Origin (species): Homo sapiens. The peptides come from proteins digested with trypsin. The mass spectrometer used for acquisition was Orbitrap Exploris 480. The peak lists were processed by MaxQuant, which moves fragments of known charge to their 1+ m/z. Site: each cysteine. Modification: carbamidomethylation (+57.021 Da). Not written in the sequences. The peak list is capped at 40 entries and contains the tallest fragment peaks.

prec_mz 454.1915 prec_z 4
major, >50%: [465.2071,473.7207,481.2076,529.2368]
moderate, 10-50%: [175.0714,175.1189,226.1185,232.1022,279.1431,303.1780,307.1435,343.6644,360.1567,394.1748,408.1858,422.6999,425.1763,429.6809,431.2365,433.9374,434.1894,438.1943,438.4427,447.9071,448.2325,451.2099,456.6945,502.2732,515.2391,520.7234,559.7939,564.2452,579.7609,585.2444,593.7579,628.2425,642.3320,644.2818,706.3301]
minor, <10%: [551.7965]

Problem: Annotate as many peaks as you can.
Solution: 175.0714 int(SS), 232.1022 y4-H2O++, 279.1431 b4++, 307.1435 y2, 343.6644 b5++, 394.1748 y3, 408.1858 b6++, 438.1943 parent-CH4SO++++, 438.4427 parent-CH4SO++++ iso1, 456.6945 b7-NH3++, 465.2071 b7++, 481.2076 y4, 520.7234 b8-NH3++, 529.2368 b8++, 564.2452 y5-CH4SO, 585.2444 b9-NH3++, 593.7579 b9++, 628.2425 y5

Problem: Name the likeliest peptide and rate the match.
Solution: RERDEENQEM(ox)SSCK
Conf.: secure, 99%
Other possibilities: none

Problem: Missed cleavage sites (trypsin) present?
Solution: Missed cleavages: 2; C-terminal to R1 and R3.

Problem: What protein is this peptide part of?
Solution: Nibrin (NBN, O60934), residues 466 to 479.

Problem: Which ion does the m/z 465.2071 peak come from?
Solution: m/z 465.2071 represents b7++, namely the first 7 residues (RERDEEN), charge 2+.

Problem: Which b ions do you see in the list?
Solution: b4, b5, b6, b7, b8 and b9.